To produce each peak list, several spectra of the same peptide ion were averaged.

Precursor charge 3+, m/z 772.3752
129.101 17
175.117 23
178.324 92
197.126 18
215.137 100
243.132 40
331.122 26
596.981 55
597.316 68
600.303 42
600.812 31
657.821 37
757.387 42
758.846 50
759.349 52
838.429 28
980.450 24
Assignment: EILTNDISDN[Deamidated]SGLGQHTTTAAR
Match probability: 0.90
Other candidates: none
Mods: deamidation on N10
Chemical formula: C94H155N29O39
Intensity explained: 63%
Source protein: Small ribosomal subunit biogenesis GTPase RsgA (rsgA, P39286)
Protein positions: 233-254
Species: Escherichia coli
Order taken from the database: E1-I2, T4-I7, S8-D9, S11-Q15, H16-A21
Labelled peaks:
175.117 y1
757.387 y7
600.303 y12++
657.821 y13++
758.846 y15++
980.450 y19++
243.132 b2
215.137 a2
331.122 int TND
600.812 y12++ 13C
759.349 y15++ 13C

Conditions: organism=Escherichia coli. Fragmentation = HCD.